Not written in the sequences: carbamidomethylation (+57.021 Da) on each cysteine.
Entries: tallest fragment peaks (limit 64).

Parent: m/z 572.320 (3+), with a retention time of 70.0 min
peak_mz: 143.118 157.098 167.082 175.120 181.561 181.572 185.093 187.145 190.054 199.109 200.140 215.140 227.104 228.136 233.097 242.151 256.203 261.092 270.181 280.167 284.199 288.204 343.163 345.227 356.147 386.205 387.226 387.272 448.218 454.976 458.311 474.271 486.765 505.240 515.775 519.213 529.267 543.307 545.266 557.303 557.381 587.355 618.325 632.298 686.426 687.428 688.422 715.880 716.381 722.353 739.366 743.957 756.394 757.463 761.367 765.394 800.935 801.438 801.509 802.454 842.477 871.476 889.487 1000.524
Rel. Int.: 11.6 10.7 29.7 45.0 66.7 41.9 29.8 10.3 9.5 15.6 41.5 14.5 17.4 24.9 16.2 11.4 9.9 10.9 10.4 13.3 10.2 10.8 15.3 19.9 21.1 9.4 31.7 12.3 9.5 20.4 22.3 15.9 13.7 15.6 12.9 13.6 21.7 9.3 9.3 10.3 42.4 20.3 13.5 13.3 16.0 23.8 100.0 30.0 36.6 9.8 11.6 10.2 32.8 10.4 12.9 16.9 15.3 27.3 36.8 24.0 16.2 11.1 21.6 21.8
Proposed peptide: EMLQQNK[+42.0106]IMK[+42.0106]VIR (90%)
Mods: acetylation on K7 and acetylation on K10
Intensity explained: 22%
Bonds covered: 7 of 12
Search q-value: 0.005
Measured neutral mass: 1713.938 Da
Peak labels:
- immonium K(ac), 143.118
- y1, 175.120
- a2, 233.097
- b2, 261.092
- y2, 288.204
- y3, 387.272
- y4, 557.381
- y5, 688.422
- y6, 801.509

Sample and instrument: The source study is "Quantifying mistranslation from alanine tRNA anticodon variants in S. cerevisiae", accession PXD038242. This sample is of Saccharomyces cerevisiae origin. The sample: material: cells; medium: medium lacking leucine and uracil. Proteolysis was carried out with trypsin. Measured on Orbitrap Eclipse (HCD).